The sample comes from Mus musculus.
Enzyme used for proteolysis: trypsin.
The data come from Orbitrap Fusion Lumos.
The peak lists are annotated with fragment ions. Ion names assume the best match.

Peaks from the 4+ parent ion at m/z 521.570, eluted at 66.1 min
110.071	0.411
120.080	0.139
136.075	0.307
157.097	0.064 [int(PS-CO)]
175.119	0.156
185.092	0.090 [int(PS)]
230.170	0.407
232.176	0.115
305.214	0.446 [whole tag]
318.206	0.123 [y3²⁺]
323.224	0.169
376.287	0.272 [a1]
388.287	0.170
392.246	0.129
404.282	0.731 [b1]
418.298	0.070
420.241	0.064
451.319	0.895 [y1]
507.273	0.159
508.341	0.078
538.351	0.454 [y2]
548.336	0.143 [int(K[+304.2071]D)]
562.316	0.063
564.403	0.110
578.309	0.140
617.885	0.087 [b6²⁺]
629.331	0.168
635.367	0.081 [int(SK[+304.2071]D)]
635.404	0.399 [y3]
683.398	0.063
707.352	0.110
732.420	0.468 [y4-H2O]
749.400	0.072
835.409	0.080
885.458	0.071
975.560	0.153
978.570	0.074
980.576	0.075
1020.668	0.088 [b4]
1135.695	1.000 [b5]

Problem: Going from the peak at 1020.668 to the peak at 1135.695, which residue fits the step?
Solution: Gap of 115.027 observed, consistent with residue mass 115.027 for aspartate (D).

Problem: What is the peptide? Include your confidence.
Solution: [+304.2071]-VPSK[+304.2071]DVVDPSK[+304.2071] 99%

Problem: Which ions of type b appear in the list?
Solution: b1, b4, b5 and b6.